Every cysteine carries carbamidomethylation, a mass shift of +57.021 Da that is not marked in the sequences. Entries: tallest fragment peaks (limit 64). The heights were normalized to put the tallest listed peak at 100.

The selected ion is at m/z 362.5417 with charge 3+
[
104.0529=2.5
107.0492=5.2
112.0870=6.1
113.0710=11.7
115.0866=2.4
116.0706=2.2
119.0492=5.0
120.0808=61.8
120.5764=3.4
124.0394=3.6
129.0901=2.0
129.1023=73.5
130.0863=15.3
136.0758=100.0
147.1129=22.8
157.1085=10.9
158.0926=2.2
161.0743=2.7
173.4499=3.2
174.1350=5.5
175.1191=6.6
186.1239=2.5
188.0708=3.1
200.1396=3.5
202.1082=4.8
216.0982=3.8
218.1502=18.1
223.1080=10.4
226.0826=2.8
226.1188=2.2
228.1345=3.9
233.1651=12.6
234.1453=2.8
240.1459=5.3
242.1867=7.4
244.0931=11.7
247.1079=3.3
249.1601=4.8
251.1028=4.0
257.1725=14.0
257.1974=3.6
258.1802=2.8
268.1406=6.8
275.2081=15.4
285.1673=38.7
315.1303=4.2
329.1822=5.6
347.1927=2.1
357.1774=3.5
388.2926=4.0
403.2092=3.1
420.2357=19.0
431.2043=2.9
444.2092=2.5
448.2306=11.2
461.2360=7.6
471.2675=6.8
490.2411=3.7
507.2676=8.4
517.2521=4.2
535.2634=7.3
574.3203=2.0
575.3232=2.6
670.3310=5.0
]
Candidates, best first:
  RQYSYLKK: almost certain, 99%
PTMs: none; Formula: C50H80N14O13; Calculated monoisotopic mass: 1084.6029 Da; Precursor mass error: +0.3 ppm; Intensity explained: 59%; Bond coverage: 6 of 7; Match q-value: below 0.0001; Protein: DegT/DnrJ/EryC1/StrS aminotransferase family protein (degT, D5RFH1); Location: 17-24; Species: Fusobacterium nucleatum; Neutral mass: 1084.603 Da; Order not fixed by the main ion series: R1-Q2
Fragment ions: 112.0870 [immonium R-NH3]; 129.1023 [y1-H2O]; 130.0863 [y1-NH3]; 136.0758 [immonium Y]; 147.1129 [y1]; 223.1080 [internal YS-CO]; 242.1867 [internal LK]; 251.1028 [internal YS]; 257.1725 [a2]; 257.1974 [y2-H2O]; 258.1802 [y2-NH3]; 268.1406 [b2-NH3]; 275.2081 [y2]; 285.1673 [b2]; 388.2926 [y3]; 420.2357 [a3]; 431.2043 [b3-NH3]; 448.2306 [b3]; 507.2676 [a4]; 517.2521 [b4-H2O]; 535.2634 [b4]

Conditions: Source species: Fusobacterium nucleatum subsp. nucleatum ATCC 23726. Conditions of this sample: strain: ATCC 23726; material: cells; genome: NZ_CP028109.1. Enzymatic digestion was performed using trypsin. Instrument: Orbitrap Fusion; fragmentation: HCD.